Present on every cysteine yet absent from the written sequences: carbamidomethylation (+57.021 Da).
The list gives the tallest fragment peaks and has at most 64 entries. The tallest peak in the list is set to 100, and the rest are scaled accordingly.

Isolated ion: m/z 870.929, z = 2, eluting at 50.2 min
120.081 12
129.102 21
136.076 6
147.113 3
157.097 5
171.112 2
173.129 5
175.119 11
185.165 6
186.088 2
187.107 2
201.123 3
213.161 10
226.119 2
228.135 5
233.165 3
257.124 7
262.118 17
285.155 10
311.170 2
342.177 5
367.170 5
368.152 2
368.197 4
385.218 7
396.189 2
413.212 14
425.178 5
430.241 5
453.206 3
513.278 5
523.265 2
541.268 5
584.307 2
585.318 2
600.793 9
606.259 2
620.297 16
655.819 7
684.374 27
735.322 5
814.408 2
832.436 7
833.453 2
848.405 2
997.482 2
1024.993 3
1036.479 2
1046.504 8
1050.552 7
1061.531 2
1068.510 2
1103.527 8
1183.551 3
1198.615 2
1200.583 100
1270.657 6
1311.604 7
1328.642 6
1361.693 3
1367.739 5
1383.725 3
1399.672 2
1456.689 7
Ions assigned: {"y1": 175.119, "y4": 620.297, "y5": 735.322, "y6": 848.405, "y8": 1046.504, "y9": 1103.527, "y10": 1200.583, "y10(2+)": 600.793, "y11": 1328.642, "y12": 1399.672, "y13": 1456.689, "b2": 157.097, "b3": 285.155, "b4": 342.177, "b5": 413.212, "b6": 541.268, "y10-17": 1183.551, "y11-17": 1311.604, "y11-18(2+)": 655.819, "b5-17": 396.189, "b6-18": 523.265, "a2": 129.102, "a5": 385.218, "a6": 513.278, "QG internal": 186.088, "QP internal": 226.119, "VQ internal": 228.135, "QGA internal": 257.124}
Peptide: GVQGAQPGPTLDWMQR
Probability correct: 99%
Monoisotopic mass: 1739.8413 Da
Share of listed intensity explained: 61%
Cleavages seen: 11 of 15
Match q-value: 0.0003
Observed mass: 1739.843 Da
Order taken from the database: G1-V2, P9-T10, W13-Q15

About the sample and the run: Protease: trypsin. For these measurements the instrument was Q Exactive HF.